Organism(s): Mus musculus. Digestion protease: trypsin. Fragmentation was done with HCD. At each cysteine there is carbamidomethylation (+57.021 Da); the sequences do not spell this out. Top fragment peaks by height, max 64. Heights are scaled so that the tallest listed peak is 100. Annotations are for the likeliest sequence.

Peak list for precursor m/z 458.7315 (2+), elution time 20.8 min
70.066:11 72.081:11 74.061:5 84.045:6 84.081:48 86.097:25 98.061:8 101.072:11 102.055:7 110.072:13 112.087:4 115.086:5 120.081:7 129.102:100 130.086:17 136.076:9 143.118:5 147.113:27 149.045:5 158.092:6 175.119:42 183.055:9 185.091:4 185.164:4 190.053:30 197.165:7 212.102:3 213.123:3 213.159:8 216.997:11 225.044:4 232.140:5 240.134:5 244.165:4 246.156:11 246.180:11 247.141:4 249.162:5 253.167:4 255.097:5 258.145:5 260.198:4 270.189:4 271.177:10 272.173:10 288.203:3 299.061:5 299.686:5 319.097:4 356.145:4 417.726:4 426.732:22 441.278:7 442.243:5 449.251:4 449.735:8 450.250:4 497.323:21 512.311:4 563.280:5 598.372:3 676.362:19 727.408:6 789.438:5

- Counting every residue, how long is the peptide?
  A total of 7 residues.

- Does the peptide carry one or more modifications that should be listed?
  Yes, modified as follows: acetylation on the N-terminus and oxidation on M1.

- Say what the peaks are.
  - y1, 175.12
- y2, 272.17
- y4, 497.32
- y4^2+, 249.16
- y5, 598.37
- y5^2+, 299.69
- y6, 727.41
- b1, 190.05
- b2, 319.10
- y1-NH3, 158.09
- b2-CH4SO, 255.10
- b3-CH4SO, 356.15
- prec-CH4SO^2+, 426.73
- immonium P, 70.07
- immonium T, 74.06
- immonium E-H2O, 84.05
- immonium K-NH3, 84.08
- immonium E, 102.06
- immonium R-NH3, 112.09

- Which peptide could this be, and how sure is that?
  1. [Acetyl]-M[Oxidation]ETPKPR	almost certain, 99%

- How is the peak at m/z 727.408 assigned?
  m/z: 727.408 | Ion: y6 | Description: the last 6 residues (ETPKPR), charge 1+

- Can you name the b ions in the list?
  b1 and b2.

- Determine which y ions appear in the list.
  y1, y2, y4, y5 and y6.

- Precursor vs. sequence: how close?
  The m/z should be 458.7315 in theory, so the error is 0.0 ppm.